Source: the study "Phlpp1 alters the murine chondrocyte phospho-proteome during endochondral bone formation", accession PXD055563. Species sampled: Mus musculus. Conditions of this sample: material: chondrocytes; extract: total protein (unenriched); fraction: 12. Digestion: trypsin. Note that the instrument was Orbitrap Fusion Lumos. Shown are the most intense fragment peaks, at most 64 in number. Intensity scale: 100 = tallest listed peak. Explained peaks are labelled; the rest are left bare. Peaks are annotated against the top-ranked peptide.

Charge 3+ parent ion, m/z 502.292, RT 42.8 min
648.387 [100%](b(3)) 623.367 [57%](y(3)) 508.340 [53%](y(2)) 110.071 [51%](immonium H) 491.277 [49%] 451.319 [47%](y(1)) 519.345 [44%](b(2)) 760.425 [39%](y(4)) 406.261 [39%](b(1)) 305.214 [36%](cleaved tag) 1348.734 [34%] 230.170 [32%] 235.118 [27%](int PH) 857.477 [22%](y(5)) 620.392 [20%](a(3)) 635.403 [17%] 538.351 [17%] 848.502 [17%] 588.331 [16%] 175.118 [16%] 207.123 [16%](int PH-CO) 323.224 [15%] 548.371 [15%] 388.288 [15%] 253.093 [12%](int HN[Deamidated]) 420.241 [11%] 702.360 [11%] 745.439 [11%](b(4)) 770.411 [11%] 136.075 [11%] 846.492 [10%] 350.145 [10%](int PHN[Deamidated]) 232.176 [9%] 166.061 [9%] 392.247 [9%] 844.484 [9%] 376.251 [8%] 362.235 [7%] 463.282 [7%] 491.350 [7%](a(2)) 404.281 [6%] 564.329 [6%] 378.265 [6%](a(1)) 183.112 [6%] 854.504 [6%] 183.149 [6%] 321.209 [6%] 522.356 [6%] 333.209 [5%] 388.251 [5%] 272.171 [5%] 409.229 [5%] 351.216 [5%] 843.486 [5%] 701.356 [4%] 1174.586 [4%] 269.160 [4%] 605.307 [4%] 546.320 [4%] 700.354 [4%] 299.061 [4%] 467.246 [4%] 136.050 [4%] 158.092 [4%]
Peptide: [TMTpro]-TLEPHN[Deamidated]GK[TMTpro]
Est. probability: 99%
Modifications: a TMTpro tag on the N-terminus, deamidation on N6 and a TMTpro tag on K8
Chemical formula: C54[13C]14H111N13[15N]4O20
Matched intensity: 56%
Cleavages seen: 7 of 7
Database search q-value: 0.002
Source protein: Tyrosine-protein phosphatase non-receptor type 1 (Ptpn1, P35821)
Protein positions: 316-323
Observed mass: 1503.854 Da